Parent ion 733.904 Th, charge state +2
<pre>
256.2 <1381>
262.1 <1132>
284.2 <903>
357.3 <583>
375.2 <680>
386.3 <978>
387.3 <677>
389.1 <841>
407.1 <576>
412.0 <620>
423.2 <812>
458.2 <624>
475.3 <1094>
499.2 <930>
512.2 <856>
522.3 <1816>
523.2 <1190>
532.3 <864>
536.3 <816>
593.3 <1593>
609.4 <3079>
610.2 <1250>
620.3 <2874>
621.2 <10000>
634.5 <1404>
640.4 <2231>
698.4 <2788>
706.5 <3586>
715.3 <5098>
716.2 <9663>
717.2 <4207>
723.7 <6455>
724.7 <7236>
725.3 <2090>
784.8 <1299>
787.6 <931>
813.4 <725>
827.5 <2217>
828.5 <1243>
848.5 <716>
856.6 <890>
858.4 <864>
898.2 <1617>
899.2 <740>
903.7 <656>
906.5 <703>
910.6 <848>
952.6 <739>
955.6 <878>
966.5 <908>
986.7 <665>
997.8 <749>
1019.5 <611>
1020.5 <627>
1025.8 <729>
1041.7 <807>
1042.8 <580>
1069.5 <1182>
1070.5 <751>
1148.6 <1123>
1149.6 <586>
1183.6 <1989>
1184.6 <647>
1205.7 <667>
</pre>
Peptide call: [+57.0215]-LLNNKFASFIDK (moderate)
Observed mass: 1465.793 Da
Peak labels: y2 at 262.1, y3 at 375.2, y4 at 522.3, y5 at 609.4, y7 at 827.5, y8 at 955.6, y9 at 1069.5, y10 at 1183.6, b2 at 284.2, b4 at 512.2, b5 at 640.4, b6 at 787.6, b7 at 858.4, b10 at 1205.7, y3-H2O at 357.3, a2 at 256.2, precursor-H2O^2 at 724.7, y7 iso1 at 828.5, y9 iso1 at 1070.5, y10 iso1 at 1184.6

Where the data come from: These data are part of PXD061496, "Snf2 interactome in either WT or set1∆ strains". Species: Saccharomyces cerevisiae. Conditions of this sample: material: Snf2-GFP affinity purification; extract: GFP nanobody pull-down, in-gel trypsin digest. The proteins had been digested by trypsin. Instrument for these spectra: Orbitrap Fusion. Fragments were measured at unit resolution, so match them within 0.5 m/z.